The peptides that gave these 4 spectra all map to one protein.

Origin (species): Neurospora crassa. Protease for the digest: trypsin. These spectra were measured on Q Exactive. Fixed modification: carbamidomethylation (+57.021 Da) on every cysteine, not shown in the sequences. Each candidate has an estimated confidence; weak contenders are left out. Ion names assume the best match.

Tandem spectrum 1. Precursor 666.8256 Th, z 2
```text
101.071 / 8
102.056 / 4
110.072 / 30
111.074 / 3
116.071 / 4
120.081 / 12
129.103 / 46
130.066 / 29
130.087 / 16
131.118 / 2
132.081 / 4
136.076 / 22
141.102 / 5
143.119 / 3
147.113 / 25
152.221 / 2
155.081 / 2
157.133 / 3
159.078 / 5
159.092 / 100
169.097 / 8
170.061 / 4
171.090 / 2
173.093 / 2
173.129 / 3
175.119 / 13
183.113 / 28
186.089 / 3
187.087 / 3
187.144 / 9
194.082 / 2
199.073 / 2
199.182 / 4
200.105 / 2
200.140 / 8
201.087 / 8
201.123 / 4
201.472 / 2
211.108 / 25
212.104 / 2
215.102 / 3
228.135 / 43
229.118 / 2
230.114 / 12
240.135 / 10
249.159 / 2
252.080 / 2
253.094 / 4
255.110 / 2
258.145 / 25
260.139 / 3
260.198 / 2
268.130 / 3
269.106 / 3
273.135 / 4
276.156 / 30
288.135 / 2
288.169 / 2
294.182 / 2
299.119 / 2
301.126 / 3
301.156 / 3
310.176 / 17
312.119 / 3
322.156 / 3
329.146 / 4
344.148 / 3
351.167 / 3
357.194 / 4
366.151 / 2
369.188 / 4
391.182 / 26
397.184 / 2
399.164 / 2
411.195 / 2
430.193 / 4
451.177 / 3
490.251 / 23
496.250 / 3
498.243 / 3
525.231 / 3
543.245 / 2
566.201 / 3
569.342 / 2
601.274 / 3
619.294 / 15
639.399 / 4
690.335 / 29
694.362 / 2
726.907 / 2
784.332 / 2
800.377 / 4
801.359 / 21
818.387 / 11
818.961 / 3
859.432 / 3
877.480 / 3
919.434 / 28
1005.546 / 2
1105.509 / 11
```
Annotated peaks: 147.113 = y1 +K, 276.156 = y2 +E, 391.182 = y3 +D, 490.251 = y4 +V, 619.294 = y5 +E, 690.335 = y6 +A, 818.387 = y7 +Q, 919.434 = y8 +T, 1105.509 = y9 +W, 228.135 = b2 +LN, 129.103 = y1-H2O, 130.087 = y1-NH3, 258.145 = y2-H2O, 800.377 = y7-H2O, 801.359 = y7-NH3, 211.108 = b2-NH3, 397.184 = b3-NH3, 200.140 = a2, 173.093 = internal AE-CO, 200.105 = internal QA, 201.087 = internal AE, 201.123 = internal EV-CO, 212.104 = internal TQ-H2O, 215.102 = internal VD, 229.118 = internal EV, 230.114 = internal TQ, 260.139 = internal WT-CO, 288.135 = internal WT, 329.146 = internal QAE, 344.148 = internal EVD, 430.193 = internal TQAE, 101.071 = imm(Q), 102.056 = imm(E), 159.092 = imm(W)
Best match: LNWTQAEVDEK
Assignment confidence: 99%

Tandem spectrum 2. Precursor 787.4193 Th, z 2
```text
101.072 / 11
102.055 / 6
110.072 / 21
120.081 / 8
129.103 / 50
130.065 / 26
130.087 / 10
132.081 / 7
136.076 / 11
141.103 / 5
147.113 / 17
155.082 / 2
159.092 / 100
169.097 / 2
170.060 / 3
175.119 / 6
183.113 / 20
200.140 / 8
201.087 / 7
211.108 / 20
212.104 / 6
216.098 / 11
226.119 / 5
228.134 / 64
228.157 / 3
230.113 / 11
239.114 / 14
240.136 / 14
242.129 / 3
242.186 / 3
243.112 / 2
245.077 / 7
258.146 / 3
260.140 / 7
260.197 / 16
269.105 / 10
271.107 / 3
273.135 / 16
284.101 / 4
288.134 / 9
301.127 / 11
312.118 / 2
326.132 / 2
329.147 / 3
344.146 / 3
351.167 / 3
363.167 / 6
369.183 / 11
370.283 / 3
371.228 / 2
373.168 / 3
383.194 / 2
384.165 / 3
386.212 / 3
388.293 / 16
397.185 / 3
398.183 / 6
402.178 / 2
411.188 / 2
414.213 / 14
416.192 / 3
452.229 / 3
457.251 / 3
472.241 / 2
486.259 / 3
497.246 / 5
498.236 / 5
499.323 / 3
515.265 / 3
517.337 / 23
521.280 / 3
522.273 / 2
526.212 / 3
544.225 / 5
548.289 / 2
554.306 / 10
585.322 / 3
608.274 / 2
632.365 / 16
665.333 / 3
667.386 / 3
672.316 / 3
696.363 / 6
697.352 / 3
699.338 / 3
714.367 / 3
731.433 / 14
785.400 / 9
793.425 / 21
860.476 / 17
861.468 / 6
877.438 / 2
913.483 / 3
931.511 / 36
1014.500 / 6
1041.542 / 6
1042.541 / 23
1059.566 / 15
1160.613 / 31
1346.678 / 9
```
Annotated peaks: 147.113 = y1 +K, 260.197 = y2 +L, 388.293 = y3 +K, 517.337 = y4 +E, 632.365 = y5 +D, 731.433 = y6 +V, 860.476 = y7 +E, 931.511 = y8 +A, 1059.566 = y9 +Q, 1160.613 = y10 +T, 1346.678 = y11 +W, 228.134 = b2 +LN, 414.213 = b3 +W, 515.265 = b4 +T, 714.367 = b6 +QA, 129.103 = y1-H2O, 130.087 = y1-NH3, 242.186 = y2-H2O, 370.283 = y3-H2O, 499.323 = y4-H2O, 913.483 = y8-H2O, 457.251 = y8-H2O^2, 1041.542 = y9-H2O, 1042.541 = y9-NH3, 521.280 = y9-H2O^2, 665.333 = y11-NH3^2, 211.108 = b2-NH3, 397.185 = b3-NH3, 497.246 = b4-H2O, 498.236 = b4-NH3, 200.140 = a2, 386.212 = a3, 201.087 = internal AE, 212.104 = internal TQ-H2O, 230.113 = internal TQ, 240.136 = internal EK-H2O, 245.077 = internal DE, 258.146 = internal EK, 260.140 = internal WT-CO, 288.134 = internal WT, 329.147 = internal QAE, 344.146 = internal EVD, 371.228 = internal EKL, 384.165 = internal NWT-H2O, 398.183 = internal WTQ-H2O, 402.178 = internal NWT, 416.192 = internal WTQ, 472.241 = internal VDEK, 486.259 = internal DEKL, 101.072 = imm(Q), 102.055 = imm(E), 159.092 = imm(W)
Best match: LNWTQAEVDEKLK
Assignment confidence: 99%

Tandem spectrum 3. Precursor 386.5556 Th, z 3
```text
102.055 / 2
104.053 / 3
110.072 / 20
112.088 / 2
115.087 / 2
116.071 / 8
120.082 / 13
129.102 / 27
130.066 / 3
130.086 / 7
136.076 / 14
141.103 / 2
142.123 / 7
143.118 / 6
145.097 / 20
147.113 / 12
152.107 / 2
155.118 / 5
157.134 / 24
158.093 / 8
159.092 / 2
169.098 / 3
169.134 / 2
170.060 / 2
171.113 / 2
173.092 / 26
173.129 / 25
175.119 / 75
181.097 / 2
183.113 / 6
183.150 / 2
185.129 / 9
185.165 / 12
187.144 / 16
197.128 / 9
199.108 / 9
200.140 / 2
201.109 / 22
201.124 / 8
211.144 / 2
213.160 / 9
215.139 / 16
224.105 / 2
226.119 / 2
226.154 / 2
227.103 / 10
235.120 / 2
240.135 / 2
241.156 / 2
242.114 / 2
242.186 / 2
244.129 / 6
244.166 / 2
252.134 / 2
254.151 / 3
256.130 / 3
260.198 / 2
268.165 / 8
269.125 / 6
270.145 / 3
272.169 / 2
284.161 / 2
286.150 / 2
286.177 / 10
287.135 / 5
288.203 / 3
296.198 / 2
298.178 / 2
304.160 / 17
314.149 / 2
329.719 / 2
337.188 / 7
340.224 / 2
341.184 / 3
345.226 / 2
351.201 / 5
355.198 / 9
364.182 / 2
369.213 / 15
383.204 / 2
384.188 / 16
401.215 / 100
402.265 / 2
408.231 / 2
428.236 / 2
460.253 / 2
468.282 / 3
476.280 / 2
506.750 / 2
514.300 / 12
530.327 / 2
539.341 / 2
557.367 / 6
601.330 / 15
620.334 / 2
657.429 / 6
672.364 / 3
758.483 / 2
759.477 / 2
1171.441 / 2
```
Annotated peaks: 175.119 = y1 +R, 304.160 = y2 +E, 401.215 = y3 +P, 201.109 = y3^2, 514.300 = y4 +I, 601.330 = y5 +S, 672.364 = y6 +A, 173.092 = b2 +TA, 286.177 = b3 +L, 158.093 = y1-NH3, 286.150 = y2-H2O, 287.135 = y2-NH3, 383.204 = y3-H2O, 384.188 = y3-NH3, 428.236 = y8-NH3^2, 268.165 = b3-H2O, 369.213 = b4-H2O, 468.282 = b5-H2O, 145.097 = a2, 143.118 = internal VA-CO, 157.134 = internal AL-CO, 171.113 = internal VA, 173.129 = internal TV-CO, 183.113 = internal TV-H2O, 183.150 = internal IP-CO, 185.129 = internal AL, 187.144 = internal LT-CO, 197.128 = internal LT-H2O, 199.108 = internal PE-CO, 201.124 = internal TV, 211.144 = internal IP, 215.139 = internal LT, 227.103 = internal PE, 298.178 = internal SIP, 102.055 = imm(E), 112.088 = imm(R-NH3)
Best match: TALTVASIPER
Assignment confidence: 99%

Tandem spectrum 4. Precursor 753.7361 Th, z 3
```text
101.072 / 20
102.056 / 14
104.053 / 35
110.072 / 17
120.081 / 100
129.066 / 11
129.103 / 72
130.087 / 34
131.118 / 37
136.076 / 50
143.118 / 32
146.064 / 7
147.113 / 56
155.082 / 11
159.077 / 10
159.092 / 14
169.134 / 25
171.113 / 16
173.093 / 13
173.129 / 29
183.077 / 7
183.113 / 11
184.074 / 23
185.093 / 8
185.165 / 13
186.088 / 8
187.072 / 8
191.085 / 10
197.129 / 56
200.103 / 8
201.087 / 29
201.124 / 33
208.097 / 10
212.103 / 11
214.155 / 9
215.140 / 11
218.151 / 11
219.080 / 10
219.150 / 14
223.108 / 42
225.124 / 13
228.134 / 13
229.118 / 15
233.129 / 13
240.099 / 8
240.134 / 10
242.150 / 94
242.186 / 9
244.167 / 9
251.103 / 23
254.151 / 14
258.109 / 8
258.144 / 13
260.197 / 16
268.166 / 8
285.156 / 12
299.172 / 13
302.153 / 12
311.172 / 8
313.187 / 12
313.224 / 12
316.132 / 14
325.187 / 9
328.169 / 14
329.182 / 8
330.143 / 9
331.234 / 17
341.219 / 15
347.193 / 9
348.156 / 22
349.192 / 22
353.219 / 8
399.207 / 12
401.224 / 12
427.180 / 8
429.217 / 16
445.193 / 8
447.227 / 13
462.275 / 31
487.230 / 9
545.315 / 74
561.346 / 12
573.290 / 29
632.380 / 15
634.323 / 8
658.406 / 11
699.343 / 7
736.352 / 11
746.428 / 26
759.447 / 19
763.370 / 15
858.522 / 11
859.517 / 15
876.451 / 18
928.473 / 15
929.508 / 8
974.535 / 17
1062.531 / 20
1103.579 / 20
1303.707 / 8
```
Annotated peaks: 147.113 = y1 +K, 260.197 = y2 +I, 331.234 = y3 +A, 462.275 = y4 +M, 561.346 = y5 +V, 632.380 = y6 +A, 746.428 = y7 +N, 974.535 = y9 +DI, 1103.579 = y10 +E, 129.066 = b2 +GA, 242.150 = b3 +L, 341.219 = b4 +V, 129.103 = y1-H2O, 130.087 = y1-NH3, 242.186 = y2-H2O, 313.224 = y3-H2O, 101.072 = a2, 214.155 = a3, 240.134 = internal SGI-H2O, 258.144 = internal SGI, 285.156 = internal NAV, 299.172 = internal INA, 302.153 = internal AVM, 329.182 = internal VATG, 445.193 = internal TVED, 102.056 = imm(E), 104.053 = imm(M)
Best match: GALVATGESGITVEDINAVMAIK
Assignment confidence: 99%

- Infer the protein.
  NADP-specific glutamate dehydrogenase (gdh, P00369).

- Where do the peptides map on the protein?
  TALTVASIPER (35-45), GALVATGESGITVEDINAVMAIK (253-275), LNWTQAEVDEK (388-398), LNWTQAEVDEKLK (388-400).

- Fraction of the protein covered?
  They cover 10% of the protein, 47 of its 454 residues.